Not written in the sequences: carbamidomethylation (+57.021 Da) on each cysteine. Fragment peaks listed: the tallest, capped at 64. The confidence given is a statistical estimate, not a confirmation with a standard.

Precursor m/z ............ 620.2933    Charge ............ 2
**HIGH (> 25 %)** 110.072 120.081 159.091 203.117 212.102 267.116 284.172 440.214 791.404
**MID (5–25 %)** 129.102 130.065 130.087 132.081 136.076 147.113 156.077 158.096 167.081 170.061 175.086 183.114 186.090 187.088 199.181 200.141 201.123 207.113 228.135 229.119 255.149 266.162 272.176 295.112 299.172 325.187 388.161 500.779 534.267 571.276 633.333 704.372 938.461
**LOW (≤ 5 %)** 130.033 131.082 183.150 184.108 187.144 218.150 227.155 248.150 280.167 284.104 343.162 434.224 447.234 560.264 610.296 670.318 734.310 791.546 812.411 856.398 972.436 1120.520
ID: DWFSAVSYHK
Match confidence: secure, 99%
Chemical formula: C59H78N14O16
Monoisotopic mass: 1238.5720 Da
Precursor mass error: +0.0 ppm
Share of listed intensity explained: 45%
Bonds covered: 7 of 9
Termini: one end was not made by the enzyme
Ion assignments: H immonium = 110.07 | F immonium = 120.08 | y1-H2O = 129.10 | y1-NH3 = 130.09 | Y immonium = 136.08 | y1 = 147.11 | W immonium = 159.09 | y2-H2O = 266.16 | b2-H2O = 284.10 | y2 = 284.17 | internal-SYH = 388.16 | y3 = 447.23 | y4 = 534.27 | y5 = 633.33 | y6 = 704.37 | y7 = 791.40

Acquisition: Proteins were proteolysed with trypsin. The instrument was Q Exactive. Where isotope peaks gave a fragment's charge, it was converted to its singly charged m/z.